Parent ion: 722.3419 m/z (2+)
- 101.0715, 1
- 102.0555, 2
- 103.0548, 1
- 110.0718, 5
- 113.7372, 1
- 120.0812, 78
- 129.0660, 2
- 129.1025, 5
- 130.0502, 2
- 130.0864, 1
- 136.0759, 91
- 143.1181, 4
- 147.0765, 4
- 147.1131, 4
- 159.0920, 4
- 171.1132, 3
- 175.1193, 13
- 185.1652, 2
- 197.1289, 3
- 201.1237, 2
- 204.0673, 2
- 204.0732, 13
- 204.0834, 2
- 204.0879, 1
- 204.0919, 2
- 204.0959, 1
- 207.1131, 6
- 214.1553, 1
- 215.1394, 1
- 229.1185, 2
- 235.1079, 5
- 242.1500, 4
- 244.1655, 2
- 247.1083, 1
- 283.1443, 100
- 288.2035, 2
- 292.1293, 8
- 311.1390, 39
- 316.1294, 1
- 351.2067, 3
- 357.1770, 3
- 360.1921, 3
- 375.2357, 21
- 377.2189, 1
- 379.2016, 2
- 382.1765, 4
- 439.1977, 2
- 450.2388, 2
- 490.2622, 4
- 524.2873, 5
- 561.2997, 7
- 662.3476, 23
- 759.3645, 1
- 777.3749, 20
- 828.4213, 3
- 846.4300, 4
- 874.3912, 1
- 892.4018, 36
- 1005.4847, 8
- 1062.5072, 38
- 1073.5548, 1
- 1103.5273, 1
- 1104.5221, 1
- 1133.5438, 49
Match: FYAGLDDTADSLR
Est. probability: 99%
Precursor mass error: +1.0 ppm
Cleavages seen: 11 of 12
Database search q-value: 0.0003
Neutral mass: 1442.669 Da
Cleavage: one end was not made by the enzyme
Peak annotations: 101.07 -> AG-CO internal, 120.08 -> immonium F, 129.07 -> AG internal, 136.08 -> immonium Y, 143.12 -> GL-CO internal, 171.11 -> GL internal, 175.12 -> y1, 201.12 -> SL internal, 207.11 -> YA-CO internal, 229.12 -> LD internal, 235.11 -> YA internal, 242.15 -> AGL internal, 283.14 -> a2, 288.20 -> y2, 292.13 -> YAG internal, 311.14 -> b2, 357.18 -> AGLD internal, 375.24 -> y3, 382.18 -> b3, 439.20 -> b4, 490.26 -> y4, 561.30 -> y5, 662.35 -> y6, 759.36 -> y7-H2O, 777.37 -> y7, 874.39 -> y8-H2O, 892.40 -> y8, 1005.48 -> y9, 1062.51 -> y10, 1133.54 -> y11

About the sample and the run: Cleavage enzyme: trypsin. Acquisition instrument: Q Exactive.